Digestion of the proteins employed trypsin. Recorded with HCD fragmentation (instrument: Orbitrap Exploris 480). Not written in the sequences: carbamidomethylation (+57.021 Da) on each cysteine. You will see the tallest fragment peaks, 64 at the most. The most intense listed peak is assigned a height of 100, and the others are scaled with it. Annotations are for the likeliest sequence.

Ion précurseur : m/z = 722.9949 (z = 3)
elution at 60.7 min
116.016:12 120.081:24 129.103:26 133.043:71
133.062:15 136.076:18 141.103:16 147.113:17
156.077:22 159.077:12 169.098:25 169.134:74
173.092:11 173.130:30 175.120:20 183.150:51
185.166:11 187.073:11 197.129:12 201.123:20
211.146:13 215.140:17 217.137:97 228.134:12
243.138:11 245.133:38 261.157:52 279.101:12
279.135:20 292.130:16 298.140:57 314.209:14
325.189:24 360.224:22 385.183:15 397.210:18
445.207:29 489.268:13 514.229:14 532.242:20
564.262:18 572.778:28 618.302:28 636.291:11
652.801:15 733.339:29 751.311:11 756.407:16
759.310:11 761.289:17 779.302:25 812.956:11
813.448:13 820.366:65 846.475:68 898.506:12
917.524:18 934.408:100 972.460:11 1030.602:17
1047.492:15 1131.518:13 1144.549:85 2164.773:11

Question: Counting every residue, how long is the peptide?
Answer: Residue count: 19.

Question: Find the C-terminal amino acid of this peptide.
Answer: Lysine, K.

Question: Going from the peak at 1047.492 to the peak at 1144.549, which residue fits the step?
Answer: Here the gap is 97.057, a match for proline (P) with its residue mass of 97.053.

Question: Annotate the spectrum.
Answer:
y1 147.11
y2 261.16
y3 360.22
y4 489.27
y5 618.30
y6 733.34
y7 820.37
y8 934.41
y9 1047.49
y10 1144.55
y10^2 572.78
y11^2 652.80
b2 245.13
y1-H2O 129.10
y10-NH3^2 564.26
a2 217.14
PAE internal 298.14
PLN internal 325.19
PAEF internal 445.21
PAEFS internal 532.24
imm(F) 120.08
imm(C(cam)) 133.04

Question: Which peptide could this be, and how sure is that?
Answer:
* IMPAEFSSCPLNSDEEVNK (confidence 99%)

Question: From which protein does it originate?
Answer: Ester hydrolase C11orf54 (C11orf54, Q9H0W9), residues 218 to 236.

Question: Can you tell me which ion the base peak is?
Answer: m/z 934.408 is due to y8, that is, the last 8 residues (NSDEEVNK), charge 1+.

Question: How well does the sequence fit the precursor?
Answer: Using the theoretical m/z of 722.9943, one obtains an error of +0.9 ppm.